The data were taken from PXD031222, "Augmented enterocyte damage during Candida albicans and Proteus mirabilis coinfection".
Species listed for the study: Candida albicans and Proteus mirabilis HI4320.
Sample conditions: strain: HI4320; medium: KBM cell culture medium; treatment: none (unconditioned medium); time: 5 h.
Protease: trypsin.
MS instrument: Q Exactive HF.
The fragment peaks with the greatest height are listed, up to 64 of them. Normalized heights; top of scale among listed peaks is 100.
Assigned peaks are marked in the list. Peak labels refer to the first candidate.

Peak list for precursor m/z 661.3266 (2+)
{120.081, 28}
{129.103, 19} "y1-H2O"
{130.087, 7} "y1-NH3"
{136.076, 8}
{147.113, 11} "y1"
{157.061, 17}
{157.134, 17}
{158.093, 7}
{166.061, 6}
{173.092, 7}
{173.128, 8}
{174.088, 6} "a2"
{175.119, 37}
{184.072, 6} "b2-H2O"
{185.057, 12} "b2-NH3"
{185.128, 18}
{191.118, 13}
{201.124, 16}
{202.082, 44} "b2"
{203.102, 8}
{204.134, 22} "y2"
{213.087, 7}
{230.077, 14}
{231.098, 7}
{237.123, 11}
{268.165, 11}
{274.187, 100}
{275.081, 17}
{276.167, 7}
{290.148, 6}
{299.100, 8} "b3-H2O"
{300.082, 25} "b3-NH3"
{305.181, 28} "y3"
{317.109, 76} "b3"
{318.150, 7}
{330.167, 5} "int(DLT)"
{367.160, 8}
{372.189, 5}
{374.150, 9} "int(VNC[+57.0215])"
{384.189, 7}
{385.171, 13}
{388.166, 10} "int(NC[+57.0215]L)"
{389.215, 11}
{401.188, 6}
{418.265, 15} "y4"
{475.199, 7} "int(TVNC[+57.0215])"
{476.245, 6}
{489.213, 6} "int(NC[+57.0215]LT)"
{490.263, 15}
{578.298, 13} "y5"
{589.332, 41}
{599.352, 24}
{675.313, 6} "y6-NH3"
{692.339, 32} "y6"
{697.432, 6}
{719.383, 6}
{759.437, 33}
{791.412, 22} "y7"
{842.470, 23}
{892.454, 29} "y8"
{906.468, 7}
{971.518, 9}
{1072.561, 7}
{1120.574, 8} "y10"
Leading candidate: SNDLTVNC[+57.0215]LTGK - confident, 99%
Modified residues: carbamidomethylation on C8; Calculated mass: 1320.6344 Da; Precursor error: +3.2 ppm; Explained intensity: 41%; Backbone bonds with an ion: 10 of 11; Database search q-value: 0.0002; Species: Proteus mirabilis; Residues whose order the peaks leave open: S1-N2
Likely co-fragmented peptide: LATEM[+15.9949]GIVTDVR (2+, m/z 660.85): 175.119 y1, 185.128 b2, 274.187 y2, 389.215 y3, 490.263 y4, 589.332 y5, 759.437 y7, 906.468 y8